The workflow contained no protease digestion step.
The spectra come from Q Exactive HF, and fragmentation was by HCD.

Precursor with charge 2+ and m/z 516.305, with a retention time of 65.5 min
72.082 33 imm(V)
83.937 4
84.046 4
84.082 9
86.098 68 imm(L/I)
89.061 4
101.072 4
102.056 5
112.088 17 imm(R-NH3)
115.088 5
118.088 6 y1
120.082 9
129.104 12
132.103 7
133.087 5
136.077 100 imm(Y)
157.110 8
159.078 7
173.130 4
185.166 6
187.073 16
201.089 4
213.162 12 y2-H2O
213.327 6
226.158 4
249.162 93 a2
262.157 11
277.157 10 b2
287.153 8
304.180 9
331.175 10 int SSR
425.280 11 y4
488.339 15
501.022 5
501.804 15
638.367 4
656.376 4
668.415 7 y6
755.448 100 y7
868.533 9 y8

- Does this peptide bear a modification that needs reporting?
  No.

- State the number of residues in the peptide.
  9 amino acid residues.

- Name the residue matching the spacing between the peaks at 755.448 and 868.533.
  It works out to 113.085, which fits leucine or isoleucine (L/I) (residue mass 113.084).

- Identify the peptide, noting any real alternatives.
  YISSRPPLV
Estimated confidence: firm, 99%
Could also be: none in contention

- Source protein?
  Transmembrane protein 248 (TMEM248, Q9NWD8), residues 13 to 21.

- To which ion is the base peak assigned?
  Peak at m/z 755.448, assigned y7: the last 7 residues (SSRPPLV), charge 1+.